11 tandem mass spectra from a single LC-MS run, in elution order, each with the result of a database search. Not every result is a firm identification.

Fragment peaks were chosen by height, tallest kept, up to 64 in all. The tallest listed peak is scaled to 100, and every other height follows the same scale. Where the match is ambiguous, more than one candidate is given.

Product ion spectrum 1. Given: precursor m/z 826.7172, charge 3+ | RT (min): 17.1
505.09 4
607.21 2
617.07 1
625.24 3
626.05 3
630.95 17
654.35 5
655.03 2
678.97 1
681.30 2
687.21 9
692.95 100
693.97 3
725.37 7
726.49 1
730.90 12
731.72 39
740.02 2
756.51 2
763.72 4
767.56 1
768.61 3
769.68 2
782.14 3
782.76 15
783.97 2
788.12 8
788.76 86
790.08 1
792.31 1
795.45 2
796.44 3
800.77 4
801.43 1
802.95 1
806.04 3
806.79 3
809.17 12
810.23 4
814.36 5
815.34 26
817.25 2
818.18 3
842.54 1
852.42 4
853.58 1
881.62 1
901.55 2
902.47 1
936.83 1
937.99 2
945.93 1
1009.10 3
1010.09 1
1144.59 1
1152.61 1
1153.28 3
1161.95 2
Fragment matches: no assignments
Proposed peptides: no peptide assigned

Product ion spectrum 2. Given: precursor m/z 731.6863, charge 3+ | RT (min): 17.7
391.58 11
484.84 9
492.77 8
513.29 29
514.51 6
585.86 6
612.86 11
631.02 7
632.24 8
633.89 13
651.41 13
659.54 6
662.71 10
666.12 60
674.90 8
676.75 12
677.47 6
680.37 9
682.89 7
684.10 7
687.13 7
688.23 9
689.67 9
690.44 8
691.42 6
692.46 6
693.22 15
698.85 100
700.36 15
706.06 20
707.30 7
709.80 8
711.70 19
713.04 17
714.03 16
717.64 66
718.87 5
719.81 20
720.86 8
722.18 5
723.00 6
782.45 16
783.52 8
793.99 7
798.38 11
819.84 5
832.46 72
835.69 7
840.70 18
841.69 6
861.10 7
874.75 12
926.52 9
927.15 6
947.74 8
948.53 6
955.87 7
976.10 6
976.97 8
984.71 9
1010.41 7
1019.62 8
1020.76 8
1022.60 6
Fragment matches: no assignments
Proposed peptides: not identified

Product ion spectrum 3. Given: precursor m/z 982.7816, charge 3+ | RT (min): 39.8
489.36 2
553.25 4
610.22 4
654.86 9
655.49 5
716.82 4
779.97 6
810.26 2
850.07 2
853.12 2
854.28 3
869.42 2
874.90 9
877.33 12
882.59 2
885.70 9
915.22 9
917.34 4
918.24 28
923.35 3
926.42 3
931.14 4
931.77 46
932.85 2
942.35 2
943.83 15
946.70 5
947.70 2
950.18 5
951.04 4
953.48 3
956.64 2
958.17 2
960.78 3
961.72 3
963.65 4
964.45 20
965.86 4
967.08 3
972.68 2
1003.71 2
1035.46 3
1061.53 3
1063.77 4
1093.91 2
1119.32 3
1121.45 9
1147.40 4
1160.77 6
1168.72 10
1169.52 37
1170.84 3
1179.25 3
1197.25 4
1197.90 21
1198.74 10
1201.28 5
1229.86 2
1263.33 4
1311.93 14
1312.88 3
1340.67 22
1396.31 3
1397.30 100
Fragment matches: 489.36 [y(5)]; 915.22 [y(19)^2]; 943.83 [y(20)^2]; 1169.52 [y(25)^2]; 1197.90 [y(26)^2]; 1311.93 [y(28)^2]; 874.90 [y(28)^3]; 931.77 [y(30)^3]; 553.25 [b(6)]; 610.22 [b(7)]; 877.33 [b(10)]; 1061.53 [b(12)]
Proposed peptides:
#1 GPP(ox)GPMGP(ox)PGLAGPP(ox)GESGREGSP(ox)GAEGSP(ox)GR - 20%
#2 GPP(ox)GPMGPP(ox)GLAGP(ox)PGESGREGSP(ox)GAEGSP(ox)GR - 15%
#3 another sequence or form - 65%

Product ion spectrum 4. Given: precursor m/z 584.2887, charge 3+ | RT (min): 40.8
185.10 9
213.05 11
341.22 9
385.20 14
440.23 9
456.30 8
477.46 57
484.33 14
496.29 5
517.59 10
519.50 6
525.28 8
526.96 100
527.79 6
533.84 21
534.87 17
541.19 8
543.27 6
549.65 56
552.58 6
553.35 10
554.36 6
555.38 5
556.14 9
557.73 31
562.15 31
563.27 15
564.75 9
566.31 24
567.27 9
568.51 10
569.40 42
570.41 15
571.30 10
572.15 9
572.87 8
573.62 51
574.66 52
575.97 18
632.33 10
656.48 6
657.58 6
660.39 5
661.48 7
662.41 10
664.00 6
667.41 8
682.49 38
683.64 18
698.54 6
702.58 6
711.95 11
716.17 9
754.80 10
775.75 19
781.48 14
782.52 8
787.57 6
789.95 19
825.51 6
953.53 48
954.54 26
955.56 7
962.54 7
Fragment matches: no assignments
Proposed peptides: none found

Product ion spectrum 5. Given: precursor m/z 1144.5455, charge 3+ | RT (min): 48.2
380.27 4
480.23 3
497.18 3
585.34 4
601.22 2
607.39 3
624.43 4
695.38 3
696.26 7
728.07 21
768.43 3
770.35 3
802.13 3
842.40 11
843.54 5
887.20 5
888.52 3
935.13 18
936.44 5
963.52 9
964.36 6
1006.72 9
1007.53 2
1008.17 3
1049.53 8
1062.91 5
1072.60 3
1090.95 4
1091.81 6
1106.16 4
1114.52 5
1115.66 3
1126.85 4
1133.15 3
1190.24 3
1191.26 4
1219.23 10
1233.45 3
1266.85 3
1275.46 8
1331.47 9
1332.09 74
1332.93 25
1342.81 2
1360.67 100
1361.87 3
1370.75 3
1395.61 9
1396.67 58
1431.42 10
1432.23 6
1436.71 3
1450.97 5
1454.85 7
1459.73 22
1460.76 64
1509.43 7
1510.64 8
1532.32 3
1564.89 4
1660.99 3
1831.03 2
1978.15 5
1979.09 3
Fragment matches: 601.22 [y(6)]; 1114.52 [y(12)]; 607.39 [y(13)^2]; 1454.85 [y(16)]; 935.13 [y(20)^2]; 963.52 [y(21)^2]; 1090.95 [y(24)^2]; 1190.24 [y(26)^2]; 1275.46 [y(28)^2]; 1332.09 [y(29)^2]; 1395.61 [y(31)^2]; 1431.42 [y(32)^2]; 1459.73 [y(33)^2]; 1509.43 [y(34)^2]; 1006.72 [y(34)^3]; 770.35 [b(10)]; 1436.71 [y(16)-18]; 497.18 [b(6)-17]; 695.38 [b(9)-18]; 696.26 [b(9)-17]; 728.07 [y(16)^2 or y(24)^3]; 1115.66 [y(12) isotope]
Proposed peptides:
#1 GNDGAVGAAGP(ox)P(ox)GPTGPTGPP(ox)GFP(ox)GAVGAKGEAGP(ox)QGAR - 30%
#2 GNDGAVGAAGPP(ox)GP(ox)TGPTGPP(ox)GFP(ox)GAVGAKGEAGP(ox)QGAR - 5%
#3 another sequence or form - 65%

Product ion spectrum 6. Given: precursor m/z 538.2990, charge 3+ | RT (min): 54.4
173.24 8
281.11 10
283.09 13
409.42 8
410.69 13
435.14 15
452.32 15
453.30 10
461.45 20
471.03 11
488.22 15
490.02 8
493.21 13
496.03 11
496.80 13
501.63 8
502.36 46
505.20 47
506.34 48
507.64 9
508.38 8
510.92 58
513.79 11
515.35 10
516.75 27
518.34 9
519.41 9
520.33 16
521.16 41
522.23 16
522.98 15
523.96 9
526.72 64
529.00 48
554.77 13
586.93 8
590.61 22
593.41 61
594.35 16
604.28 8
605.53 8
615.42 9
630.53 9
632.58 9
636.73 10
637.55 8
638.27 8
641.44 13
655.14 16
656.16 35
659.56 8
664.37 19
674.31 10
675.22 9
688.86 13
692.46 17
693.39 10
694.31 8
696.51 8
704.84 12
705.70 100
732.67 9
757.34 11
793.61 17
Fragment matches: no assignments
Proposed peptides: none found

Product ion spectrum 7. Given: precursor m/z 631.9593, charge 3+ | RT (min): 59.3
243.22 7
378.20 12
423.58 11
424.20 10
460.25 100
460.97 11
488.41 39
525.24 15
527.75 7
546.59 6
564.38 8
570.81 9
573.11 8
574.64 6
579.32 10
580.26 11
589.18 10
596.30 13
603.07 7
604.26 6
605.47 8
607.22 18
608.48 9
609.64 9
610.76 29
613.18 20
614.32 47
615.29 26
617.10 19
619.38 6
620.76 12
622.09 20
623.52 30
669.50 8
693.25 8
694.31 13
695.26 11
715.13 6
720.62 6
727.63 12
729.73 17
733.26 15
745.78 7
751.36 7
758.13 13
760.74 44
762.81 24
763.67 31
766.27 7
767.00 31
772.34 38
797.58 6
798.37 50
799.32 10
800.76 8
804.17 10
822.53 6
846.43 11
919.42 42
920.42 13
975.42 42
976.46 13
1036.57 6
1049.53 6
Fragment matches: no assignments
Proposed peptides: no peptide assigned

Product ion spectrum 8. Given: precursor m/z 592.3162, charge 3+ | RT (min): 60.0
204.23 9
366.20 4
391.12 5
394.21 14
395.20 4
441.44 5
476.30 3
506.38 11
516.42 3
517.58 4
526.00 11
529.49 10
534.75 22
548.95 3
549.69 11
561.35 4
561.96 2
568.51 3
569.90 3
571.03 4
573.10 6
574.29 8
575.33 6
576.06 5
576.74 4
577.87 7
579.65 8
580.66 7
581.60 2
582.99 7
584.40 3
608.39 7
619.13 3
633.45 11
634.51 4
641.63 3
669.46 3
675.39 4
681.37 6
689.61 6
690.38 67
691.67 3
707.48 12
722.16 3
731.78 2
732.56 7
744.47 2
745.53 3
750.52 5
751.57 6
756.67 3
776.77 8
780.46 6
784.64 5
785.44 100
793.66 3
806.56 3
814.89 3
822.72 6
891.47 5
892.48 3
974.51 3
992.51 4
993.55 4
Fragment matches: 707.48 [y(6)]; 806.56 [y(7)]; 534.75 [b(9)^2]; 690.38 [y(6)-17]; 529.49 [y(14)-18^3]; 526.00 [b(9)-18^2]
Proposed peptides:
#1 (cam)-NKDPLNETVVGLYQK - 40%
#2 NK(cam)DPLNETVVGLYQK - 15%
#3 NKD(cam)PLNETVVGLYQK - 10%
#4 another sequence or form - 35%

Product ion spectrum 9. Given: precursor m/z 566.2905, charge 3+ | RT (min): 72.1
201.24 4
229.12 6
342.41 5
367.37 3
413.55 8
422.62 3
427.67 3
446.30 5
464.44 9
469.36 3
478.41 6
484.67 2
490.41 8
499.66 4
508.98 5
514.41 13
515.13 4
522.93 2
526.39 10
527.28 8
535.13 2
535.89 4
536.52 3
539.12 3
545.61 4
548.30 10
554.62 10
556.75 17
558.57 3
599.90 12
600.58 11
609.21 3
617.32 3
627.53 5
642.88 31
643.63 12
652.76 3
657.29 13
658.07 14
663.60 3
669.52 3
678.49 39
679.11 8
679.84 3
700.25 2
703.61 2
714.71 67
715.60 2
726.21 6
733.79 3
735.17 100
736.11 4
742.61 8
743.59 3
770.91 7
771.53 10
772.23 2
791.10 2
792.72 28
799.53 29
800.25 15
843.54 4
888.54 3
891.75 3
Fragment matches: 658.07 [y(13)^2]; 556.75 [b(11)^2]; 669.52 [b(13)^2]
Proposed peptides:
#1 SSAHSSGQ(deam)RGRKPGAGR - 10%
#2 SSAHSSGQR(cit)GRKPGAGR - 10%
#3 SSAHSSGQRGR(cit)KPGAGR - 5%
#4 another sequence or form - 75%

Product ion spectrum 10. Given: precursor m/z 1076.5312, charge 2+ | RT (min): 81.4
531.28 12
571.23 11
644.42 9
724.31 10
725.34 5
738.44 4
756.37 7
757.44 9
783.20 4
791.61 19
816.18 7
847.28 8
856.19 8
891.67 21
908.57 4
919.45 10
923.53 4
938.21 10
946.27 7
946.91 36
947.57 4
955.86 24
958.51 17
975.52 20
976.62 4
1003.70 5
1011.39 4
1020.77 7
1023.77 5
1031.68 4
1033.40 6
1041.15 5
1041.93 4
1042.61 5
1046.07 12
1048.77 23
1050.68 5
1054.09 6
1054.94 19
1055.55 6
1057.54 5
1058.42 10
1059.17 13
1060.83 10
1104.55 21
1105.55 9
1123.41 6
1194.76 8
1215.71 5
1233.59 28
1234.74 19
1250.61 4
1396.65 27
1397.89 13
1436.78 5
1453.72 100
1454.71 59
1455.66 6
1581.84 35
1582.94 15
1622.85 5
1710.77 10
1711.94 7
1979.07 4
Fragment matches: 531.28 [y(4)]; 644.42 [y(5)]; 757.44 [y(6)]; 975.52 [y(7)]; 1104.55 [y(8)]; 1233.59 [y(9)]; 1396.65 [y(10)]; 1453.72 [y(11)]; 1581.84 [y(12)]; 791.61 [y(12)^2]; 1710.77 [y(13)]; 856.19 [y(13)^2]; 891.67 [y(14)^2]; 955.86 [y(15)^2]; 571.23 [b(5)]; 756.37 [b(7)]; 919.45 [b(8)]; 958.51 [y(7)-17]; 1215.71 [y(9)-18]; 1436.78 [y(11)-17]; 946.91 [y(15)-18^2]; 738.44 [b(7)-18]; 976.62 [y(7) isotope]; 1105.55 [y(8) isotope]; 1234.74 [y(9) isotope]; 1454.71 [y(11) isotope]; 1582.94 [y(12) isotope]; 1711.94 [y(13) isotope]
Proposed peptides:
#1 LEQAEKGYEEW(diox)LLNEIR - 90%

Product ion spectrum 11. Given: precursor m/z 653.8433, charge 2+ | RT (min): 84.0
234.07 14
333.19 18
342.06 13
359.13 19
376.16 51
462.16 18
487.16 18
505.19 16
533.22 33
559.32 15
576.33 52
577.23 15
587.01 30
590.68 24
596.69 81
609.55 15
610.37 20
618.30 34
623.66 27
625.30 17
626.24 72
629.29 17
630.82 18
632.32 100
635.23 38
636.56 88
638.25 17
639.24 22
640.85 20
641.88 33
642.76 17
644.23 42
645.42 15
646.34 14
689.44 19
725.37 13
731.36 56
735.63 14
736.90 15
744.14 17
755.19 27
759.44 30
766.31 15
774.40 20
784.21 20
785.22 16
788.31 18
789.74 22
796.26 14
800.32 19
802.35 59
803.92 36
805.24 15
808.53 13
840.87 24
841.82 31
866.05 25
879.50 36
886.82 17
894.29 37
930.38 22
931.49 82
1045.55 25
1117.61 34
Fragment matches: no assignments
Proposed peptides: no confident match

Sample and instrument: The specimen is from Mus musculus. Proteomic study of mouse soleus muscle under altered gravity (spaceflight, hypergravity and hindlimb unloading) to find gravity-responsive proteins linked to muscle and bone loss. Muscles from male C57BL/6J mice were analysed against matched controls, and soluble and insoluble protein fractions appear to have been measured separately. Soleus muscle proteins, apparently split into soluble and insoluble fractions, tryptic digestion, LC-MS/MS data-dependent acquisition on LTQ Orbitrap Elite; Mascot search against UniProt, 1% FDR; label-free quantification in Progenesis. Conditions of this sample: strain: C57BL/6J; material: soleus muscle; treatment: hypergravity. Protease used: trypsin. Measured on LTQ Orbitrap Elite. Expect fragment mass errors of up to 0.5 m/z.